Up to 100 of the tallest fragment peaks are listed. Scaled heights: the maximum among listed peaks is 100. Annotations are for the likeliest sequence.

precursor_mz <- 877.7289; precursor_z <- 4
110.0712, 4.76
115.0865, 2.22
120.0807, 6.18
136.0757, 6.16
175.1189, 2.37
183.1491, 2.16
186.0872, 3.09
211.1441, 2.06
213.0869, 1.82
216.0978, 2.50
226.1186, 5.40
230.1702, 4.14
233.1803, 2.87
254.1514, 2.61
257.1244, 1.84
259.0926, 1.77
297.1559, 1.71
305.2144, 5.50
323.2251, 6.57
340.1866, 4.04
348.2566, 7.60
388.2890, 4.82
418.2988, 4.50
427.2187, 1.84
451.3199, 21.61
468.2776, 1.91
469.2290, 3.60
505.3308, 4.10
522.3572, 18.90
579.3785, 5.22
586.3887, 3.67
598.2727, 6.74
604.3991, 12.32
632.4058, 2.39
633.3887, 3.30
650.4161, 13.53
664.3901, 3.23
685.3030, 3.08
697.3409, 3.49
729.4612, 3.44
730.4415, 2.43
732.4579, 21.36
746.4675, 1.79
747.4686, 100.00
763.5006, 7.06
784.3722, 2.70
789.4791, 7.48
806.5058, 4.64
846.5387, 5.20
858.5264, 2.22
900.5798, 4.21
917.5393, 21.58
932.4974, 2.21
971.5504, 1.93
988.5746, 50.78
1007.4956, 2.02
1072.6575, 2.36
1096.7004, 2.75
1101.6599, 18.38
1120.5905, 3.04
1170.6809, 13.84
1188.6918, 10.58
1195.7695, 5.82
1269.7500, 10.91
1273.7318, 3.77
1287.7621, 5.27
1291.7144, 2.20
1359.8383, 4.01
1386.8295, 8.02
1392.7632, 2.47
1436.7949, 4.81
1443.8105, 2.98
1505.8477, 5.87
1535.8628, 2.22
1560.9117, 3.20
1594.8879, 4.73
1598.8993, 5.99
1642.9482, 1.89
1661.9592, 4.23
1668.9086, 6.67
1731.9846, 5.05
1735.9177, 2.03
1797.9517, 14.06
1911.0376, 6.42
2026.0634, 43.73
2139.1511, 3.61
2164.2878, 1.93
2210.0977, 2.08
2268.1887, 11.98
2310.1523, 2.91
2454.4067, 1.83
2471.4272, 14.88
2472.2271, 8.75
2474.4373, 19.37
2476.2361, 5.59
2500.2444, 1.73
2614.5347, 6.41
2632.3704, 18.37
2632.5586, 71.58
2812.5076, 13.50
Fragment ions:
| m/z | ion |
|---|---|
| 183.1491 | PL-CO internal |
| 186.0872 | QG internal |
| 211.1441 | PL internal |
| 216.0978 | SQ internal |
| 226.1186 | PQ internal |
| 257.1244 | GQA internal |
| 259.0926 | EE internal |
| 297.1559 | PQA internal |
| 305.2144 | tag ion |
| 340.1866 | PLE internal |
| 418.2988 | b(1) |
| 427.2187 | SPLE internal |
| 451.3199 | y(1) |
| 469.2290 | PLEE internal |
| 505.3308 | b(2) |
| 522.3572 | y(2) |
| 586.3887 | b(3)-H2O |
| 598.2727 | PLEEE internal |
| 604.3991 | b(3) |
| 632.4058 | y(3)-H2O |
| 633.3887 | y(3)-NH3 |
| 650.4161 | y(3) |
| 697.3409 | PLEEEV internal |
| 729.4612 | y(4)-H2O |
| 730.4415 | y(4)-NH3 |
| 732.4579 | b(4) |
| 747.4686 | y(4) |
| 789.4791 | b(5) |
| 846.5387 | y(5) |
| 917.5393 | b(6) |
| 971.5504 | b(7)-NH3 |
| 988.5746 | b(7) |
| 1101.6599 | b(8) |
| 1170.6809 | b(9)-H2O |
| 1188.6918 | b(9) |
| 1269.7500 | b(10)-H2O |
| 1287.7621 | b(10) |
| 1386.8295 | b(11) |
| 1443.8105 | y(10) |
Matches:
- (+304.21)-LSVQGQAISVVGSQSTMSPLEEEVPQAK(+304.21), probability 0.99
Elemental formula: C139[13C]14H257N35[15N]4O51S
Precursor mass error: +2.2 ppm
Explained intensity: 50%
Precursor neutral mass: 3506.886 Da

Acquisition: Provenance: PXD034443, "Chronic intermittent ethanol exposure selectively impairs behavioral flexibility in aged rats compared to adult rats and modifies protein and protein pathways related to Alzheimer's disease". The sample analysed here came from Rattus norvegicus. Digestion enzyme: trypsin. The mass spectrometer was Q Exactive HF.